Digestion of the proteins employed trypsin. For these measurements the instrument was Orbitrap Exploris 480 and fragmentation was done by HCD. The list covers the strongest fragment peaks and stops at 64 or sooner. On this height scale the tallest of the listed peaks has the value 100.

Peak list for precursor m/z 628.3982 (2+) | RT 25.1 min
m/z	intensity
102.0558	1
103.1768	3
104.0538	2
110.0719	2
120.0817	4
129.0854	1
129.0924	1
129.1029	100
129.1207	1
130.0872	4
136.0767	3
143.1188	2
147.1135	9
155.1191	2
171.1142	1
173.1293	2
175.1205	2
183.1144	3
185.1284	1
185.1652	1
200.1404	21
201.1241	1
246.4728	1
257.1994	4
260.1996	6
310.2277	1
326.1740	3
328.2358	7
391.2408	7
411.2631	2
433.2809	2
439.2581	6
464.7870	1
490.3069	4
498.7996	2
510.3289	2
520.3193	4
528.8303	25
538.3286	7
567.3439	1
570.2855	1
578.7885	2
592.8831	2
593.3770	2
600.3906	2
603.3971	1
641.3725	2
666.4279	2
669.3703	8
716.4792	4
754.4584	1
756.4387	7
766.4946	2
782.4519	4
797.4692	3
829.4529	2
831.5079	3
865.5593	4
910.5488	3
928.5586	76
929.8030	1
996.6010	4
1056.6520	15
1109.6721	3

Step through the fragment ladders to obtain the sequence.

The 2+ precursor at m/z 628.3982 corresponds to a neutral mass of 1254.782 Da.

y series, C-terminal end first, starting from the mass of water plus a proton (19.018):
y1 147.1135: +128.0957 = K
y2 260.1996: +113.0861 = L/I
y3 391.2408: +131.0412 = M
y4 490.3069: +99.0661 = V
y5 603.3971: +113.0902 = L/I
y6 716.4792: +113.0821 = L/I
y7 831.5079: +115.0287 = D
y8 928.5586: +97.0507 = P
y9 1056.6520: +128.0934 = K
Subtracting the last y ion from MH+: 199.14 = a gap that could be A + K

b series read N-terminus first; origin at a proton (1.007):
b2 200.1404: +199.1331 = a gap that could be A + K
b3 328.2358: +128.0954 = K
b? 766.4946: +438.2588 = residues not identified by this step
b? 865.5593: +99.0647 = V
b? 996.6010: +131.0417 = M
b? 1109.6721: +113.0711 = L/I
MH+ less water exceeds the last b ion by 128.11, corresponding to K

These steps get as far as [199.1331]KPDLLVMLK, leaving the gaps open. Read L as L or I.

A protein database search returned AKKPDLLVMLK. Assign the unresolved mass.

199.1331 = AK (calculated 199.132)
Peptide mass: 1254.773 Da (calculated).

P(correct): 99%
Assigned peaks:
imm. M 104.0538
y1-H2O 129.1029
y1-NH3 130.0872
y1 147.1135
b2-NH3 183.1144
b2 200.1404
int. KK 257.1994
y2 260.1996
b3-H2O 310.2277
int. PDL 326.1740
b3 328.2358
y3 391.2408
b8++ 433.2809
int. PDLL 439.2581
y8++ 464.7870
y4 490.3069
b9++ 498.7996
y9-NH3++ 520.3193
y9++ 528.8303
int. PDLLV 538.3286
y10++ 592.8831
y5 603.3971
int. PDLLVM 669.3703
y6 716.4792
b7 766.4946
y7 831.5079
b8 865.5593
y8-H2O 910.5488
y8 928.5586
b9 996.6010
y9 1056.6520
b10 1109.6721